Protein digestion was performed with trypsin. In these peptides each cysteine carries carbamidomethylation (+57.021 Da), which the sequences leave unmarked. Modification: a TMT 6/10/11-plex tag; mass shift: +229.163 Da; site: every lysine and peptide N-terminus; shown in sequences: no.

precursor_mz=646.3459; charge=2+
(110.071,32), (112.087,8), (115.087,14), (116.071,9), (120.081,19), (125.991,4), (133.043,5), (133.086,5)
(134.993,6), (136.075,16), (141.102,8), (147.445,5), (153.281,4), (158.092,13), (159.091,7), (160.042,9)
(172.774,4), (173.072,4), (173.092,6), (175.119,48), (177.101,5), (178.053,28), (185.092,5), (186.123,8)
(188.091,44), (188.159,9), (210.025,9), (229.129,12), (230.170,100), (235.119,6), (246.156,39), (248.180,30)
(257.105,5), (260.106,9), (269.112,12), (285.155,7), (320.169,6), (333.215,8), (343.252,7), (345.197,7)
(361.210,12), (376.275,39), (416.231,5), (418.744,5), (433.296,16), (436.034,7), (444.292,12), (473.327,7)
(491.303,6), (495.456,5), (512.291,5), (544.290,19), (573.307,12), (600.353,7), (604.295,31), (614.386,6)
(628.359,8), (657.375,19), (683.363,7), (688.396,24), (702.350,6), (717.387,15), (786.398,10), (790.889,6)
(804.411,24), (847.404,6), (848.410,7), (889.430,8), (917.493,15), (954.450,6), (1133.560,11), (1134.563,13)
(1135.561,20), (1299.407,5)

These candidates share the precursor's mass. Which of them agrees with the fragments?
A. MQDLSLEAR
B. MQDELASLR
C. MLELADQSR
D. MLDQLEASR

A
Count of matched b and y ions: 7 for A, 4 for B, 2 for C and 3 for D.

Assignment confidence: high
Annotation:
| m/z | ion |
|---|---|
| 175.119 | y1 |
| 246.156 | y2 |
| 688.396 | y6 |
| 361.210 | b1 |
| 604.295 | b3 |
| 804.411 | b5 |
| 917.493 | b6 |
| 158.092 | y1-NH3 |
| 229.129 | y2-NH3 |
| 786.398 | b5-H2O |
| 333.215 | a1 |
| 112.087 | R-NH3 immonium |
| 230.170 | cleaved tag |